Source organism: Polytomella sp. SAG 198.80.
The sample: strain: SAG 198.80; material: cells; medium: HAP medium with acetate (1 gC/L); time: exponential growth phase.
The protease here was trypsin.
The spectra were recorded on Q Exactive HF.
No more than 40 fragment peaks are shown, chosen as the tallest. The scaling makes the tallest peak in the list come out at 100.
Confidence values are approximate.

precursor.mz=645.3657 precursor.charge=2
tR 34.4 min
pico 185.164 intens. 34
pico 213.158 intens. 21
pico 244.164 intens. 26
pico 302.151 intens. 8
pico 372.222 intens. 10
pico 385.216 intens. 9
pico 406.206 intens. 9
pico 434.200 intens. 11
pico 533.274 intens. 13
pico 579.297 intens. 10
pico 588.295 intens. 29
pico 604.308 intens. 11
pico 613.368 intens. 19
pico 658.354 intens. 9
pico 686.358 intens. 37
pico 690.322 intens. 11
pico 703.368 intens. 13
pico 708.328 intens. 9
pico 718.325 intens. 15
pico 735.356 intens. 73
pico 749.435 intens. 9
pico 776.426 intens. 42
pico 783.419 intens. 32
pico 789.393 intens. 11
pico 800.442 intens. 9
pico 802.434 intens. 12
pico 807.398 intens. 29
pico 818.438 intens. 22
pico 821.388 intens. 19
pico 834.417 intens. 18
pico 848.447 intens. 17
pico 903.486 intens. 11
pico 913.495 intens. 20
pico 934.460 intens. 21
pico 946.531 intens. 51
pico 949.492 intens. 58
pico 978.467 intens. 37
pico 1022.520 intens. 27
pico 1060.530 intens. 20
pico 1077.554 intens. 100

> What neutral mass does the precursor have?
The value is 1288.717 Da, the product of (m/z − 1.00728) and 2.

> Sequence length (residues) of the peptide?
Residue count: 12.

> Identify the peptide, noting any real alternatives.
IVMGLYGNVVPK
Certainty: 99%
Could also be: none close

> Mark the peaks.
y9 946.53; y7 776.43; a2 185.16; y2 244.16; b2 213.16; y6 613.37; int YGNV 434.20; int MGL 302.15
Apparently also in the isolation window: VLETLFSEAGPK, 2+, precursor 645.85. Ions: y4 372.22; y6 588.30; y8 848.45; y9 949.49